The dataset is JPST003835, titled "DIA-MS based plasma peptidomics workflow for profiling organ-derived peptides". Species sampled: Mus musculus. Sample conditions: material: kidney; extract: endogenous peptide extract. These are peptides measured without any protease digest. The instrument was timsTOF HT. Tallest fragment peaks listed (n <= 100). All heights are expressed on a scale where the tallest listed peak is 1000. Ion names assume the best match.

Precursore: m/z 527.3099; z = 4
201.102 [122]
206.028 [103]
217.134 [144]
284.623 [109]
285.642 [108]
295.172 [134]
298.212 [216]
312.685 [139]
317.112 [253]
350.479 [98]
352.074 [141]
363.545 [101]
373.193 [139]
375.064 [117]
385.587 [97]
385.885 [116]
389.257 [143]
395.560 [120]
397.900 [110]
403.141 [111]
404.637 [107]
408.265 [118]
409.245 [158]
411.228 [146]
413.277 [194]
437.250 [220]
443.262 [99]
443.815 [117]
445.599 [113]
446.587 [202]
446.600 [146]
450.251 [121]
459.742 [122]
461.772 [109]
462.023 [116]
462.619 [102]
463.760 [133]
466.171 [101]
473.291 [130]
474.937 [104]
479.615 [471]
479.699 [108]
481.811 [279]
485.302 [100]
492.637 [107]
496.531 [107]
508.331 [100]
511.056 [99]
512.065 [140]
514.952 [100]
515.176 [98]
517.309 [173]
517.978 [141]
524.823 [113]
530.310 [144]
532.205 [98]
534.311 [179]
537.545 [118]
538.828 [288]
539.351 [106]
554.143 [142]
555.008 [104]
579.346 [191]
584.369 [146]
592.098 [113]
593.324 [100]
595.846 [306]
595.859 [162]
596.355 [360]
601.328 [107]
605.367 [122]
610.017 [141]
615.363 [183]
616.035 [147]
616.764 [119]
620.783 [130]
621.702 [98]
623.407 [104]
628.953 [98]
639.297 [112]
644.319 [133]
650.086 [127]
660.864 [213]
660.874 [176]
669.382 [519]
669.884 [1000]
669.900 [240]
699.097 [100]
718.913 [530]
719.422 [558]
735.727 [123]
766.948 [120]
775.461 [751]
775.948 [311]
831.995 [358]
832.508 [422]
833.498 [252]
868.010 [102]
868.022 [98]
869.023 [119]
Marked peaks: {"a2": 217.134, "internal AIL": 298.212, "b3": 373.193, "y7++": 413.277, "y11+++": 446.587, "y8-NH3++": 473.291, "y12+++": 479.615, "y8++": 481.811, "y13+++": 517.309, "y9-NH3++": 530.310, "y9++": 538.828, "y14+++": 555.008, "y10++": 595.846, "y5-NH3": 623.407, "y11-NH3++": 660.864, "y11++": 669.382, "y12++": 718.913, "y12++ 13C": 719.422, "y13-NH3++": 766.948, "y13++": 775.461, "y14++": 831.995}
Match: MIQAILVFNNHGKPRLVR (very strong)
Modifications: none; Theoretical neutral mass: 2105.2044 Da; Share of listed intensity explained: 34%; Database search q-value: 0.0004; Protein: AP-3 complex subunit sigma-2 (Ap3s2, Q8BSZ2); Residues: 1-18; Observed mass: 2105.210 Da; Order not shown by the fragments: M1-Q3, G12-R18